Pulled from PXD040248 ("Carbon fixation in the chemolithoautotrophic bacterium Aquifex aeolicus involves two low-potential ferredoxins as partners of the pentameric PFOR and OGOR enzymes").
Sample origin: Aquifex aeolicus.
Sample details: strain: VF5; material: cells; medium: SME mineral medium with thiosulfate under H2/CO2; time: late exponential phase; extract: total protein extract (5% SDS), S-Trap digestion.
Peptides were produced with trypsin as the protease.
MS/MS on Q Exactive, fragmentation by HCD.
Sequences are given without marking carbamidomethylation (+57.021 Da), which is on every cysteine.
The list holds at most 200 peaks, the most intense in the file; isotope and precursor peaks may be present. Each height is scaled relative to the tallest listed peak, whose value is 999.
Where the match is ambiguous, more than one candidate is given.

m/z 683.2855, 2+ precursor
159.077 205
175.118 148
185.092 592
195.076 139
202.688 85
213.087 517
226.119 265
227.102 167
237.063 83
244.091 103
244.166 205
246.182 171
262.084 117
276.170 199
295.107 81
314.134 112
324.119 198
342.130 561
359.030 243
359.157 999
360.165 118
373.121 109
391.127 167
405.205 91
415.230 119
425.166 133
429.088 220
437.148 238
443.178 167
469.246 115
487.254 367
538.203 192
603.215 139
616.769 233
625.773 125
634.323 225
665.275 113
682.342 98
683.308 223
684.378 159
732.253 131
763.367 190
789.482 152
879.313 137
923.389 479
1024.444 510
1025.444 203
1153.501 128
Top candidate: DPETCEFKPQD (prob. 99%)
Modifications: only the fixed ones
Chemical formula: C57H84N14O23S
Calculated mass: 1364.5554 Da
Precursor error: +0.7 ppm
Explained intensity: 73%
Backbone bonds with an ion: 9 of 10
Species: Aquifex aeolicus
Termini: one end was not made by the enzyme
Fragment annotation: 359.157 = y3, 185.092 = a2, 342.130 = b3, 213.087 = b2, 1024.444 = y8, 923.389 = y7, 487.254 = y4, 226.119 = int PQ, 437.148 = int CEF, 616.769 = b10(2+), 634.323 = y5, 1025.444 = y8+i, 276.170 = int FK, 324.119 = b3-H2O, 763.367 = y6, 227.102 = int PE, 443.178 = b4, 391.127 = int ETC, 603.215 = b5, 195.076 = b2-H2O, 879.313 = b7, 425.166 = b4-H2O, 732.253 = b6, 1153.501 = y9, 625.773 = y10(2+), 469.246 = y4-H2O, 314.134 = a3, 373.121 = int ETC-H2O, 244.091 = y2-H2O